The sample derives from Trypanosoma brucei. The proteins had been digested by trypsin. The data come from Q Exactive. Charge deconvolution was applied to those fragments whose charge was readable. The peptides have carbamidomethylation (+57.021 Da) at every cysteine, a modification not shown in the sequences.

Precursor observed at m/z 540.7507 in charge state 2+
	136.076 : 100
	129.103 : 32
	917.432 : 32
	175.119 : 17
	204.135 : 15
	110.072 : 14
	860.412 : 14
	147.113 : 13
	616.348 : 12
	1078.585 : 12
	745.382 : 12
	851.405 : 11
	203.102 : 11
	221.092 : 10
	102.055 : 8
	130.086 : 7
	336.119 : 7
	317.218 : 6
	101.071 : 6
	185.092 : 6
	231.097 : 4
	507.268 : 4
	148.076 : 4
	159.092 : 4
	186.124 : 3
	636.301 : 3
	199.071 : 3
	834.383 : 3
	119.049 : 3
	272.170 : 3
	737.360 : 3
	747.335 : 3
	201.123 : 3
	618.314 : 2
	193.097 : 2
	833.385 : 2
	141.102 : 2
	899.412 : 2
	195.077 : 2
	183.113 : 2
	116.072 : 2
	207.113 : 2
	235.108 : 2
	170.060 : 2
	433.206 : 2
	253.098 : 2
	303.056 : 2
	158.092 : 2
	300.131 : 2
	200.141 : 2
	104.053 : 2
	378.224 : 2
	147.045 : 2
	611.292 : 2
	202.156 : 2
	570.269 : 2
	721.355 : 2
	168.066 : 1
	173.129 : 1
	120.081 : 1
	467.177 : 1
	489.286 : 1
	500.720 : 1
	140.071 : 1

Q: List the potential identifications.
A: YGDEGNQIGK, 0.99

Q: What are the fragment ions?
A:
147.113 → y1
204.135 → y2
317.218 → y3
616.348 → y6
745.382 → y7
860.412 → y8
917.432 → y9
221.092 → b2
336.119 → b3
129.103 → y1-H2O
130.086 → y1-NH3
186.124 → y2-H2O
899.412 → y9-H2O
193.097 → a2
300.131 → internal GNQ
101.071 → imm(Q)
102.055 → imm(E)
136.076 → imm(Y)

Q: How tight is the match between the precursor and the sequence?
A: Calculated m/z: 540.7515; error: -1.4 ppm.

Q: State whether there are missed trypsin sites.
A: No missed cleavages.

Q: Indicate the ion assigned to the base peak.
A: You are looking at imm(Y) at m/z 136.076, which corresponds to the immonium ion of tyrosine.